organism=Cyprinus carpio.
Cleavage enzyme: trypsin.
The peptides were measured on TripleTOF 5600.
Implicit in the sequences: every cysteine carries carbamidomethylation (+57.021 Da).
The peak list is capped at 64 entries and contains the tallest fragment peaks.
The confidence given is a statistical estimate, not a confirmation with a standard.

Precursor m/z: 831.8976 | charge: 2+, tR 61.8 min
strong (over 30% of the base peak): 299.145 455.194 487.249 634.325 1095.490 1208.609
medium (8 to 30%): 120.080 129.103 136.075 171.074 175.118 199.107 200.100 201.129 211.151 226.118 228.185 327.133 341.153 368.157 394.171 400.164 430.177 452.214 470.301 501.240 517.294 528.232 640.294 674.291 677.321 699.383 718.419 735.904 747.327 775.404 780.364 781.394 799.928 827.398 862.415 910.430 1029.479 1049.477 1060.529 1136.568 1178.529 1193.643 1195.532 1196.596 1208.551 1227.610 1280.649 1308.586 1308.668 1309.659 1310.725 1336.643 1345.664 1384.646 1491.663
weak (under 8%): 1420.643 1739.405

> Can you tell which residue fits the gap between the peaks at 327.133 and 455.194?
The distance between the peaks is 128.061, which fits the residue mass of glutamine (Q), 128.059.

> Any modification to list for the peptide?
Nope.

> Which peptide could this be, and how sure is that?
- YYQLGQEFFPQDK (0.99)

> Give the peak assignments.
y4 487.25
a2 299.15
y9 1095.49
y10 1208.61
b3 455.19
y5 634.33
y6 781.39
Imm-Y 136.08
y7 910.43
y1-H2O 129.10
b2 327.13
y11 1336.64
b8 1029.48
Imm-F 120.08
internal-PQ 226.12
b11-NH3 1384.65

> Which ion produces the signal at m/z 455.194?
m/z 455.194: b3, the first 3 residues (YYQ), charge 1+.

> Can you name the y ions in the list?
y4, y5, y6, y7, y9, y10 and y11.